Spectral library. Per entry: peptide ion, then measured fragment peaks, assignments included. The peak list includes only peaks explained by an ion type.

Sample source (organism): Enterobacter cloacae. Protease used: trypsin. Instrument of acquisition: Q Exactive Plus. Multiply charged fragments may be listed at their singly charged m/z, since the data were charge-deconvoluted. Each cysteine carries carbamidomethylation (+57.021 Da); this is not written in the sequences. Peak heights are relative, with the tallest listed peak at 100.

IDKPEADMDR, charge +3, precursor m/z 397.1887
84.045:5 = imm(E-H2O)
84.082:17 = imm(K-NH3)
86.097:91 = imm(L/I)
102.056:4 = imm(E)
104.053:7 = imm(M)
112.087:2 = imm(R-NH3)
175.119:19 = y1
199.108:10 = internal PE-CO
201.124:4 = a2
209.091:7 = internal PE-H2O
227.103:7 = internal PE
244.130:5 = internal DK
273.119:2 = y2-NH3
290.147:4 = y2
408.171:4 = y7-H2O(2+)
413.168:2 = internal PEAD
421.187:11 = y3
536.213:6 = y4
607.251:14 = y5
736.295:10 = y6
833.347:100 = y7
961.441:6 = y8
Confidence: 99%

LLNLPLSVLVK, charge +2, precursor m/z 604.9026
84.082:4 = imm(K-NH3)
86.097:66 = imm(L/I)
87.056:9 = imm(N)
129.103:5 = y1-H2O
130.087:3 = y1-NH3
147.113:6 = y1
183.150:3 = internal LP-CO
199.181:55 = a2
200.140:18 = internal LN-CO
211.145:3 = internal LP
227.176:32 = b2
228.135:15 = internal LN
246.181:3 = y2
280.166:3 = internal PLS-H2O
298.177:5 = internal PLS
300.192:2 = internal LSV
313.224:1 = a3
341.220:55 = b3
359.268:8 = y3
369.252:2 = y7-H2O(2+)
397.246:9 = internal PLSV
399.262:2 = internal SVLV
426.309:5 = a4
438.275:1 = internal LNLP
454.304:4 = b4
458.335:3 = y4
510.331:15 = internal PLSVL
545.367:7 = y5
609.400:9 = internal PLSVLV
658.453:4 = y6
755.505:100 = y7
868.590:13 = y8
965.608:4 = y9-NH3
982.633:38 = y9
1078.690:2 = y10-NH3
1095.721:3 = y10
Confidence: 99%

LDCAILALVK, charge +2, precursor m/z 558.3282
84.082:7 = imm(K-NH3)
86.097:100 = imm(L/I)
129.103:10 = y1-H2O
130.087:6 = y1-NH3
133.043:14 = imm(C(cam))
147.113:12 = y1
157.134:10 = internal AI-CO
185.129:6 = internal AI
201.123:14 = a2
204.081:4 = internal CA-CO
229.119:11 = b2
232.075:6 = internal CA
246.182:6 = y2
276.066:3 = internal DC
284.198:3 = internal ALV
298.213:9 = internal AIL
345.159:6 = internal CAI
347.104:4 = internal DCA
359.267:4 = y3
369.250:4 = internal AILA
389.151:4 = b3
397.283:3 = internal LALV
430.306:8 = y4
460.188:6 = b4
543.388:15 = y5
656.472:17 = y6
727.508:15 = y7
887.541:19 = y8
1002.570:15 = y9
Confidence: 99%

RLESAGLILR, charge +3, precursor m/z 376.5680
84.045:6 = imm(E-H2O)
86.097:100 = imm(L/I)
102.056:6 = imm(E)
112.087:2 = imm(R-NH3)
127.087:7 = b2-NH3(2+)
129.066:3 = internal AG
143.118:17 = internal GL-CO
158.093:5 = y1-NH3
171.113:4 = internal GL
175.119:30 = y1
199.181:4 = internal LI-CO
201.148:4 = y3(2+)
227.176:4 = internal LI
270.193:3 = b2
271.177:3 = y2-NH3
288.204:29 = y2
371.242:2 = a3
399.237:12 = b3
401.287:45 = y3
468.258:18 = b4-H2O
486.268:20 = b4
514.372:8 = y4
529.312:7 = a5
557.303:5 = b5
571.394:30 = y5
586.331:4 = a6
614.328:35 = b6
699.419:8 = a7
727.406:6 = b7
Confidence: 99%